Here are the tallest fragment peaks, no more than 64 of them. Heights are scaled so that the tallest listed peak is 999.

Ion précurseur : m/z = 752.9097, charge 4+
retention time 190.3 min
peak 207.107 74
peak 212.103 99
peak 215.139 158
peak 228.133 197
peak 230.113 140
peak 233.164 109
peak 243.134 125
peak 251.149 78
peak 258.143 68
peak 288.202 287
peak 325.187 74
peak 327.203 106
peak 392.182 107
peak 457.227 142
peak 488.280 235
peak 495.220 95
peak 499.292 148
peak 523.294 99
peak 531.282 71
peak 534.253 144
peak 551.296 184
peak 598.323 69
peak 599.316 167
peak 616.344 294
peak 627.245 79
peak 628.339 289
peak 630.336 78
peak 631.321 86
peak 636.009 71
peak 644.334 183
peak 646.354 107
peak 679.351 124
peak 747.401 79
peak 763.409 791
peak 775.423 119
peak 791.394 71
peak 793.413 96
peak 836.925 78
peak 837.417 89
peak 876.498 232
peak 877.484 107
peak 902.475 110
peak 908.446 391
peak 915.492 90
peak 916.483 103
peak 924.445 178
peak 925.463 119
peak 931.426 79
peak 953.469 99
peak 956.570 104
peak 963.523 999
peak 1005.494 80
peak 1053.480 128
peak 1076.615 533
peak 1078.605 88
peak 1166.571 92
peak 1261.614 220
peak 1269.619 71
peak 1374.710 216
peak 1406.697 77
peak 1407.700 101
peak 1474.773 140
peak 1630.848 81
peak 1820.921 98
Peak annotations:
288.202  y2 +IR
488.280  y4 +AE
616.344  y5 +Q
763.409  y6 +F
876.498  y7 +L
963.523  y8 +S
1076.615  y9 +I
916.483  y16(2+)
230.113  b3 +AGT
551.296  b6 +LAH
793.413  b8 +LE
908.446  b9 +D
1407.700  b13
598.323  y5-18
599.316  y5-17
212.103  b3-18
325.187  b4-18
646.354  b7-18
775.423  b8-18
1630.848  b15-18
523.294  a6
215.139  internal TL
228.133  internal LN
243.134  internal LE
251.149  internal HL
495.220  internal HLED
Leading candidate: AGTLAHLEDLRDDKLNGIISLFQAEIR
Est. probability: 99%
Modifications: none
Formula: C132H218N38O42
Calculated monoisotopic mass: 3007.6091 Da
Explained intensity: 58%
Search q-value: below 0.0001
Neutral mass: 3007.610 Da
Order taken from the database: A1-T3, L4-H6, L7-E8, L10-R11, K14-I18, A24-E25, I26-R27

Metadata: Taxonomy: Schistosoma mansoni. Sample conditions: material: male posterior third (back end); time: adult, 45 days after mouse infection; sex: male. Digestion enzyme: trypsin.